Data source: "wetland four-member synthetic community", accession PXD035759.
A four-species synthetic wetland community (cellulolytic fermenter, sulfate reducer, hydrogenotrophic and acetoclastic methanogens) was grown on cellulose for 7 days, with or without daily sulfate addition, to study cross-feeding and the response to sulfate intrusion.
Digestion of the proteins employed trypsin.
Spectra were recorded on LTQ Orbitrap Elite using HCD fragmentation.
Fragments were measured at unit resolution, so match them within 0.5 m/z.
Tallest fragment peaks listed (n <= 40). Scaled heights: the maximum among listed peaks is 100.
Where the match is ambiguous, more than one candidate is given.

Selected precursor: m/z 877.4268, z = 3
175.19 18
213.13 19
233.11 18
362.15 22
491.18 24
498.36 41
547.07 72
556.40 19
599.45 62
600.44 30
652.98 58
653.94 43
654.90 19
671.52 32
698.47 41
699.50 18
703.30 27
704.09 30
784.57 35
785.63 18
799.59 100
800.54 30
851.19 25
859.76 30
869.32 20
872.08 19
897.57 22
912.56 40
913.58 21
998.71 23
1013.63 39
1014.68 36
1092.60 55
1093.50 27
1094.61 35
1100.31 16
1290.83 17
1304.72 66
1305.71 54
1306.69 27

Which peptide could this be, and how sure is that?
TMEEYNDTDIQNYTLTVTPILR - very high

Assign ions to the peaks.
175.19 -> y1 | 498.36 -> y4 | 599.45 -> y5 | 698.47 -> y6 | 799.59 -> y7 | 912.56 -> y8 | 1013.63 -> y9 | 1290.83 -> y11 | 233.11 -> b2 | 362.15 -> b3 | 491.18 -> b4 | 859.76 -> b14^2 | 600.44 -> y5 M+1 | 699.50 -> y6 M+1 | 800.54 -> y7 M+1 | 913.58 -> y8 M+1

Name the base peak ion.
That's y7 at m/z 799.59, in other words the last 7 residues (TVTPILR), charge 1+.